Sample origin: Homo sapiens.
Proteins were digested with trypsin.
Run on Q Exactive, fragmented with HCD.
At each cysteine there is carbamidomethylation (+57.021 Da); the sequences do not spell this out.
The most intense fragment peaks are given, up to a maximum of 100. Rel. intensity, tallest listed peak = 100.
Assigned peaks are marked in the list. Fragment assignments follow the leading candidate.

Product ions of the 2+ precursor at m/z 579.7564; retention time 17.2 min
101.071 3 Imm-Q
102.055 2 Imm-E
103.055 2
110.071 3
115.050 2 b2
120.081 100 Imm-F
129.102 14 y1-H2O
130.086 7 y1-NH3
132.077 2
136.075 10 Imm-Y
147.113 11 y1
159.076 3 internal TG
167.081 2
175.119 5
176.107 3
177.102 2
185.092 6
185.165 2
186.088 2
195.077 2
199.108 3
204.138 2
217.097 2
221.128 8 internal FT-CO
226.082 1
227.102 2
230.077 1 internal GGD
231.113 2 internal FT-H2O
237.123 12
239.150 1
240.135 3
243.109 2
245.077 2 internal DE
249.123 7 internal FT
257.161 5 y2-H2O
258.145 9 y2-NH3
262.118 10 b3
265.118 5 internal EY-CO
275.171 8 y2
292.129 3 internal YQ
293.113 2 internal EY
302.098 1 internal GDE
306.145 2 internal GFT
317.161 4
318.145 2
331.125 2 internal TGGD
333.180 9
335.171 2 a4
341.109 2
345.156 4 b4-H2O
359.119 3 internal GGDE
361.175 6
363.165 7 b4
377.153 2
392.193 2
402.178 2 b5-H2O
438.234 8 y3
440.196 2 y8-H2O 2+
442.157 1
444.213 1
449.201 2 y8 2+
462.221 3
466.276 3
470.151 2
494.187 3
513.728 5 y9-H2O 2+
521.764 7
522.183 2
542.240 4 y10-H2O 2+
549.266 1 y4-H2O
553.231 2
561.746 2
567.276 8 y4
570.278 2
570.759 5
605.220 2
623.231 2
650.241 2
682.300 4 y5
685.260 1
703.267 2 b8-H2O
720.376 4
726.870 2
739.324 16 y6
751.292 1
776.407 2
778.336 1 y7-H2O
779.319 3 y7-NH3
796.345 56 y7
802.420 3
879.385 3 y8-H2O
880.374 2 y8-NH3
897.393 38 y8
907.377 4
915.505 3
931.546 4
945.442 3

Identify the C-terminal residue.
Lysine, symbol K.

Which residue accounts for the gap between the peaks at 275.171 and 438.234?
Taking the difference yields 163.063, in agreement with tyrosine (Y), residue mass 163.063.

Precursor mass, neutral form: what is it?
1157.498 Da, i.e. (m/z − 1.00728) × 2.

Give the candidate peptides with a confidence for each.
GGFTGGDEYQK [0.99]